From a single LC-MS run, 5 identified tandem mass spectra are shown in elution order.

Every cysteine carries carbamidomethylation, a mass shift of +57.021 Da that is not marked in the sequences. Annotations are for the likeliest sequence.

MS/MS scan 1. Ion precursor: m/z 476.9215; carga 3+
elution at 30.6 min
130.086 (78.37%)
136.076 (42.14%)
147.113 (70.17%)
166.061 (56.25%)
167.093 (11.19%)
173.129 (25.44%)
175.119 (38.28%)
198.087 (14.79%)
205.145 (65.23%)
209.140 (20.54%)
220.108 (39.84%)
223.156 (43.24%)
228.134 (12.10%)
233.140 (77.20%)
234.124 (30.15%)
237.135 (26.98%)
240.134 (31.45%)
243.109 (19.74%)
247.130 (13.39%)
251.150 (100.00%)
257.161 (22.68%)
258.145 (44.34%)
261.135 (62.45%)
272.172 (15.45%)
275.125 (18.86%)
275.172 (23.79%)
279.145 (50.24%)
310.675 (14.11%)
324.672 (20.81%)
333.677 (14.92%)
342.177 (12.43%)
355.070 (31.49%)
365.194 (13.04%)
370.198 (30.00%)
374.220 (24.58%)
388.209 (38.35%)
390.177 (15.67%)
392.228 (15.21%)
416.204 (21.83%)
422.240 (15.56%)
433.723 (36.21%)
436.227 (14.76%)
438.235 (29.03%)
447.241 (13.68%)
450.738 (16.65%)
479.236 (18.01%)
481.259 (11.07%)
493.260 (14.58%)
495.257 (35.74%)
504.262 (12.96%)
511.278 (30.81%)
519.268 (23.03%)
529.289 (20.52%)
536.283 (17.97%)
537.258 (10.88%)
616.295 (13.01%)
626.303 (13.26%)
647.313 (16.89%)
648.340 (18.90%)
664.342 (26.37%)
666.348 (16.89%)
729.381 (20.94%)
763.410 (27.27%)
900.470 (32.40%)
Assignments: 147.113 [y1], 275.172 [y2], 422.240 [y3], 536.283 [y4], 664.342 [y5], 763.410 [y6], 900.470 [y7], 450.738 [y7++], 519.268 [y8++], 279.145 [b2], 392.228 [b3], 529.289 [b4], 666.348 [b5], 333.677 [b5++], 447.241 [b7++], 504.262 [b8++], 130.086 [y1-NH3], 257.161 [y2-H2O], 258.145 [y2-NH3], 647.313 [y5-NH3], 261.135 [b2-H2O], 374.220 [b3-H2O], 511.278 [b4-H2O], 648.340 [b5-H2O], 324.672 [b5-H2O++], 438.235 [b7-H2O++], 495.257 [b8-H2O++], 251.150 [a2], 209.140 [HV-CO internal], 228.134 [VQ internal], 237.135 [HV internal], 243.109 [QN internal], 247.130 [HH-CO internal], 275.125 [HH internal], 342.177 [VQN internal], 365.194 [HVQ internal], 388.209 [HLH internal], 390.177 [QNF internal], 479.236 [HVQN internal]
Peptide: [Acetyl]-VHLHHVQNFQK - 0.99
Precursor mass error: +0.3 ppm
Source protein: Cholesterol side-chain cleavage enzyme, mitochondrial (CYP11A1, P05108)
Location: 74-84

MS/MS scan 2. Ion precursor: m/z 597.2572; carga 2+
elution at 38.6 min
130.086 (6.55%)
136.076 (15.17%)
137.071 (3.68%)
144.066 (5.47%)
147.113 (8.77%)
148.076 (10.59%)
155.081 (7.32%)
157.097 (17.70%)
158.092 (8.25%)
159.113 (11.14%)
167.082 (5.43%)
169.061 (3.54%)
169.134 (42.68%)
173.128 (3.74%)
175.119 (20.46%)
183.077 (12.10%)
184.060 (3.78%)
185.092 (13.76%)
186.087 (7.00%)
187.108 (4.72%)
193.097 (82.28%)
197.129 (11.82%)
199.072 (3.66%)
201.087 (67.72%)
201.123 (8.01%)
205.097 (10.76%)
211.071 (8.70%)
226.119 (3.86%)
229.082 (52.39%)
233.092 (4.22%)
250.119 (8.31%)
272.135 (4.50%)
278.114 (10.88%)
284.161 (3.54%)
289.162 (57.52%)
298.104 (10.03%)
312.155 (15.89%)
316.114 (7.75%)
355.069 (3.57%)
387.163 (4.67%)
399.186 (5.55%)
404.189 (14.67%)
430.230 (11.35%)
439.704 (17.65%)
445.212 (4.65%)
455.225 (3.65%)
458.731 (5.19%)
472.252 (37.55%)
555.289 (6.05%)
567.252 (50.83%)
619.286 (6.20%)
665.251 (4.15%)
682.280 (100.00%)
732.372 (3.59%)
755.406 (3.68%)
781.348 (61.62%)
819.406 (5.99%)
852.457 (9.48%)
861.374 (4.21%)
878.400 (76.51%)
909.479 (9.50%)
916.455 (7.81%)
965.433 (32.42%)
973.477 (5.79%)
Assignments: 175.119 [y1], 289.162 [y3], 404.189 [y4], 567.252 [y5], 682.280 [y6], 781.348 [y7], 878.400 [y8], 439.704 [y8++], 965.433 [y9], 229.082 [b2], 316.114 [b3], 158.092 [y1-NH3], 272.135 [y3-NH3], 387.163 [y4-NH3], 665.251 [y6-NH3], 861.374 [y8-NH3], 211.071 [b2-H2O], 298.104 [b3-H2O], 201.087 [a2], 157.097 [SP-CO internal], 167.082 [SP-H2O internal], 169.134 [PV-CO internal], 185.092 [SP internal], 197.129 [PV internal], 284.161 [SPV internal], 312.155 [PVD internal], 399.186 [SPVD internal], 136.076 [imm. Y]
Peptide: [Acetyl]-GESPVDYDGGR - 0.99
Precursor mass error: +0.2 ppm
Source protein: Protein disulfide-isomerase A6 (PDIA6, Q15084)
Location: 246-256

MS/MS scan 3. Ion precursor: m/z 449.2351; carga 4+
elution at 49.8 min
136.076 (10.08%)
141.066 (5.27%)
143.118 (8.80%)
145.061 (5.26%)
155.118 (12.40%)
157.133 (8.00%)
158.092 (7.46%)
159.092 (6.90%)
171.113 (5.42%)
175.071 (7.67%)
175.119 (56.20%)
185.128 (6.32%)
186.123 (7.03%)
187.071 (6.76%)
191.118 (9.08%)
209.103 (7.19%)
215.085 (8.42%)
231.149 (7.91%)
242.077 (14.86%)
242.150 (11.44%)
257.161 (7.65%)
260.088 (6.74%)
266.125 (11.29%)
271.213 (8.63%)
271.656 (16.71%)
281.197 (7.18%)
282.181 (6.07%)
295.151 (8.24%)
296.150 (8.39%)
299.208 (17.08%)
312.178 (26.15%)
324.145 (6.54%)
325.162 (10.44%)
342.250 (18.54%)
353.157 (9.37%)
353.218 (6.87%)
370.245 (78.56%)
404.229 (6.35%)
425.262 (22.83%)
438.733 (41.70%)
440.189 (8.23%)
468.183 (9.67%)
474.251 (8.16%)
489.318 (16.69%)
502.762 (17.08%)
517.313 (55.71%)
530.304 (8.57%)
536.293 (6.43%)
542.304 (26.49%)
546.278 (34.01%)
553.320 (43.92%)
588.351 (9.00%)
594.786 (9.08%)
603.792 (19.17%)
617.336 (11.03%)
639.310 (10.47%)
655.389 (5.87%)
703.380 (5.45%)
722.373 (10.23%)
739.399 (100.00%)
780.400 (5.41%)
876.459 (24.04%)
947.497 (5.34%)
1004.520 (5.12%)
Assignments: 175.119 [y1], 312.178 [y2], 425.262 [y3], 553.320 [y4], 739.399 [y5], 876.459 [y6], 438.733 [y6++], 947.497 [y7], 474.251 [y7++], 1004.520 [y8], 502.762 [y8++], 546.278 [y9++], 603.792 [y10++], 639.310 [y11++], 186.123 [b2], 299.208 [b3], 370.245 [b4], 517.313 [b5], 588.351 [b6], 703.380 [b7], 158.092 [y1-NH3], 295.151 [y2-NH3], 536.293 [y4-NH3], 722.373 [y5-NH3], 594.786 [y10-H2O++], 281.197 [b3-H2O], 282.181 [b3-NH3], 353.218 [b4-NH3], 271.213 [a3], 342.250 [a4], 489.318 [a5], 143.118 [GI-CO internal], 145.061 [SG internal], 157.133 [IA-CO internal], 171.113 [GI internal], 185.128 [IA internal], 187.071 [AD internal], 209.103 [AH internal], 242.077 [DSG-H2O internal], 242.150 [QL internal], 260.088 [DSG internal], 266.125 [GAH internal], 296.150 [HW-CO internal], 324.145 [HW internal], 353.157 [SGAH internal], 159.092 [imm. W]
Peptide: KGIAFADSGAHWQLHR - 0.99
Precursor mass error: -0.5 ppm
Source protein: Steroid 17-alpha-hydroxylase/17,20 lyase (CYP17A1, P05093)
Location: 110-125

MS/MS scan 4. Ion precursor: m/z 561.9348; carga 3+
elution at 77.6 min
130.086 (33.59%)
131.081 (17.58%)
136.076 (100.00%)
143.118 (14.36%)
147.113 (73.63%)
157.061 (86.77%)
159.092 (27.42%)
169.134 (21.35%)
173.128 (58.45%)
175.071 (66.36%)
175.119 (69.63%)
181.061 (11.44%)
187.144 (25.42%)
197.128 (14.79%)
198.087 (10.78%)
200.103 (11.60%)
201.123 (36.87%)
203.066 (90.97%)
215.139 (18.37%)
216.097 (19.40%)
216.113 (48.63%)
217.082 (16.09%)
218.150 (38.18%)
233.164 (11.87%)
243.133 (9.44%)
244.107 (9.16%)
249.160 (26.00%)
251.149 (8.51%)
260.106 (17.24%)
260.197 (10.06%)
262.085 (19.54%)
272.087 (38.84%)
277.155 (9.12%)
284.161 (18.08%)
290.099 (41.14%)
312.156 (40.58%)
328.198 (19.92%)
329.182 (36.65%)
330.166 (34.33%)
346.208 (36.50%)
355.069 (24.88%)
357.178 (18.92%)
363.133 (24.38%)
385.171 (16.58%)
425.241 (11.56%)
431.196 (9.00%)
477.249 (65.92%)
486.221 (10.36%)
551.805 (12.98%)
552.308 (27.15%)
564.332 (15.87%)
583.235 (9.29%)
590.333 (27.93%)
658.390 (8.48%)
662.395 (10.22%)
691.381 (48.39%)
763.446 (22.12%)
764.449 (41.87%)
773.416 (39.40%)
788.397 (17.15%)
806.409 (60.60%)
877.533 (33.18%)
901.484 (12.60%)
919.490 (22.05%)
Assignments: 147.113 [y1], 218.150 [y2], 346.208 [y3], 477.249 [y4], 590.333 [y5], 691.381 [y6], 806.409 [y7], 919.490 [y8], 203.066 [b2], 290.099 [b3], 130.086 [y1-NH3], 201.123 [y2-NH3], 328.198 [y3-H2O], 329.182 [y3-NH3], 788.397 [y7-H2O], 901.484 [y8-H2O], 272.087 [b3-H2O], 385.171 [b4-H2O], 486.221 [b5-H2O], 175.071 [a2], 187.144 [IT-CO internal], 197.128 [IT-H2O internal], 198.087 [TN-H2O internal], 200.103 [QA internal], 215.139 [IT internal], 216.097 [TN internal], 217.082 [DT internal], 260.106 [MQ internal], 262.085 [NM[Oxidation] internal], 312.156 [LDT-H2O internal], 330.166 [LDT internal], 363.133 [TNM[Oxidation] internal]
Peptide: SDSITNM[Oxidation]LDTLMQAK - 0.99
Precursor mass error: -1.8 ppm
Source protein: Steroid 17-alpha-hydroxylase/17,20 lyase (CYP17A1, P05093)
Location: 256-270

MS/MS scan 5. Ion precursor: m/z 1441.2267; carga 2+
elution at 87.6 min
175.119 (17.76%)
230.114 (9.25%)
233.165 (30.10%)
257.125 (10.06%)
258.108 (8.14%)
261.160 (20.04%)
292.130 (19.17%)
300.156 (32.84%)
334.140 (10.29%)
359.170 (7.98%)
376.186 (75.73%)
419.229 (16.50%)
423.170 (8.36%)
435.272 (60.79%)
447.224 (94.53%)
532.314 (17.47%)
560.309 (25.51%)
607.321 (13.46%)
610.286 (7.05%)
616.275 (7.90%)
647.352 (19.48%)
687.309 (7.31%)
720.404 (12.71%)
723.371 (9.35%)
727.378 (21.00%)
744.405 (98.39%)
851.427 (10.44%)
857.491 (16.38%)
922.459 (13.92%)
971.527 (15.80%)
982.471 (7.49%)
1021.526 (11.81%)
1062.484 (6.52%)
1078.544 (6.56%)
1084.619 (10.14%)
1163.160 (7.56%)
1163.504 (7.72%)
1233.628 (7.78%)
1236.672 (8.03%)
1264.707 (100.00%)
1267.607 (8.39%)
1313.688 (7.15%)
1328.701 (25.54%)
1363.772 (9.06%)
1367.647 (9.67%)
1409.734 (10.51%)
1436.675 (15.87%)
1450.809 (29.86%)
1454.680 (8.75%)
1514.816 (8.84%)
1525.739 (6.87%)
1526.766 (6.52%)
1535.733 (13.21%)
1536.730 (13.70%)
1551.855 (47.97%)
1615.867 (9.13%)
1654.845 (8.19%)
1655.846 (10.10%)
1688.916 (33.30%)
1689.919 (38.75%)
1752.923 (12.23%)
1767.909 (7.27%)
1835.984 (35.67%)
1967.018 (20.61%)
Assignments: 175.119 [y1], 435.272 [y3], 647.352 [y5], 744.405 [y6], 857.491 [y7], 971.527 [y8], 1084.619 [y9], 1328.701 [y11], 1514.816 [y13], 1615.867 [y14], 1752.923 [y15], 261.160 [b2], 376.186 [b3], 447.224 [b4], 560.309 [b5], 723.371 [b6], 851.427 [b7], 982.471 [b8], 1367.647 [b11], 1454.680 [b12], 727.378 [y6-NH3], 1264.707 [y11-CH4SO], 1363.772 [y12-CH4SO], 1450.809 [y13-CH4SO], 1551.855 [y14-CH4SO], 1688.916 [y15-CH4SO], 1835.984 [y16-CH4SO], 1967.018 [y17-CH4SO], 1436.675 [b12-H2O], 1535.733 [b13-H2O], 1536.730 [b13-NH3], 233.165 [a2], 419.229 [a4], 532.314 [a5], 292.130 [YQ internal], 300.156 [IDA internal], 423.170 [YQM internal], 1689.919 [y15-CH4SO M+1]
Peptide: FIDAIYQMFHTSVPM[Oxidation]LNLPPDLFR - 0.99
Precursor mass error: +1.6 ppm
Source protein: Cholesterol side-chain cleavage enzyme, mitochondrial (CYP11A1, P05108)
Location: 233-256

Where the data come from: Sampled organism(s): Homo sapiens. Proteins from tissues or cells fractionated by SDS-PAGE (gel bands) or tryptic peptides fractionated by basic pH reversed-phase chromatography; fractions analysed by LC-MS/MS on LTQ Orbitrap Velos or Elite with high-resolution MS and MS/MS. Sample conditions: clinical group: histologically normal; time: fetal; material: ovary; extract: SDS-PAGE gel protein fractionation; method: gel fractionation, LTQ Orbitrap Velos; fraction: 14. Proteins were proteolysed with trypsin. Fragmentation method: HCD.